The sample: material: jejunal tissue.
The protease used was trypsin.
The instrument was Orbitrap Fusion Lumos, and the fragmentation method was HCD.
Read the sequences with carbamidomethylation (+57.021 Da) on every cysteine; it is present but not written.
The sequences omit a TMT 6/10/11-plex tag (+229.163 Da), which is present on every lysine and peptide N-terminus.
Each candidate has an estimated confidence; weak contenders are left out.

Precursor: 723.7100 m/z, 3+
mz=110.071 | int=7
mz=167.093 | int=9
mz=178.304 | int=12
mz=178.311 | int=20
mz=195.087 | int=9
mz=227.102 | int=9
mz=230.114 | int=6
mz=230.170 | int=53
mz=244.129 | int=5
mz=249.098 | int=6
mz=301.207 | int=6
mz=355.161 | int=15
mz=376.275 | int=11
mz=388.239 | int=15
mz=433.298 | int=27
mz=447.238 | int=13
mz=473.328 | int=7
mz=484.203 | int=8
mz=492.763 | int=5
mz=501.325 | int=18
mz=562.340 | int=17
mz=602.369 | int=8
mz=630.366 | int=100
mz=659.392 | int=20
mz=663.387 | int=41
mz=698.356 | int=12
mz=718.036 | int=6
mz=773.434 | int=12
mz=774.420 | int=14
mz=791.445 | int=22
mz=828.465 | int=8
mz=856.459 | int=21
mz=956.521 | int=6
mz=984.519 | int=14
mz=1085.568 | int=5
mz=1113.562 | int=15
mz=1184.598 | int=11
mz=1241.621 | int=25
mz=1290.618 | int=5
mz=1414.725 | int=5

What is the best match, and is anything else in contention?
ASLEPEQEAGHQTEGK
Confidence in the match: secure, 99%

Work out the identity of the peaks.
y1 376.275; y2 433.298; y3 562.340; y4 663.387; y5 791.445; b1 301.207; b2 388.239; b3 501.325; b4 630.366; b6 856.459; b7 984.519; b8 1113.562; b9 1184.598; b10 1241.621; y5-H2O 773.434; y5-NH3 774.420; a3 473.328; a4 602.369; a6 828.465; a7 956.521; a8 1085.568; p-NH3+++ 718.036; internal-GH-CO 167.093; internal-GH 195.087; internal-EP 227.102; internal-QT 230.114; internal-PEQ 355.161; internal-EPEQ 484.203; immonium H 110.071; intact tag 230.170

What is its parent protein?
Cell growth regulator with EF hand domain protein 1 (Cgref1, Q8R1U2), residues 197 to 212.

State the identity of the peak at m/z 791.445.
It is y5 at m/z 791.445: the last 5 residues (QTEGK), charge 1+.